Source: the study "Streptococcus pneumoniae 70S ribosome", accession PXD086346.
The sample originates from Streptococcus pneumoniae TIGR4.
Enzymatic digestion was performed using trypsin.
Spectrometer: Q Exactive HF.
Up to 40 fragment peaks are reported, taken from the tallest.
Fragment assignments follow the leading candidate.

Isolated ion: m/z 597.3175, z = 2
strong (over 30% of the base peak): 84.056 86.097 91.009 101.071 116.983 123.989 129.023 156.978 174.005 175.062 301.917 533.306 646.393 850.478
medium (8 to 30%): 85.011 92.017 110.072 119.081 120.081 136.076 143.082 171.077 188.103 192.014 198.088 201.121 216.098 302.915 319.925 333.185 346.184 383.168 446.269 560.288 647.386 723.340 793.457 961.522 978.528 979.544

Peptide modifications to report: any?
No reportable modification.

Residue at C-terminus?
R, arginine.

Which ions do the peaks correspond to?
- 333.185: y3
- 446.269: y4
- 533.306: y5
- 646.393: y6
- 793.457: y7
- 850.478: y8
- 978.528: y9
- 216.098: b2
- 961.522: y9-NH3
- 198.088: b2-H2O
- 383.168: b4-H2O
- 188.103: a2
- 86.097: imm L/I
- 101.071: imm Q
- 120.081: imm F

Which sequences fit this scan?
NTQGFISISAR [99%]

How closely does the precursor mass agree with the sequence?
Using the theoretical m/z of 597.3173, one obtains an error of +0.3 ppm.

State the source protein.
Cyclic-di-AMP phosphodiesterase (SP_2205, A0A0H2USK7), residues 593 to 603.

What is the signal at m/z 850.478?
m/z 850.478, ion y8, the last 8 residues (GFISISAR), charge 1+.

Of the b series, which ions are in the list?
b2.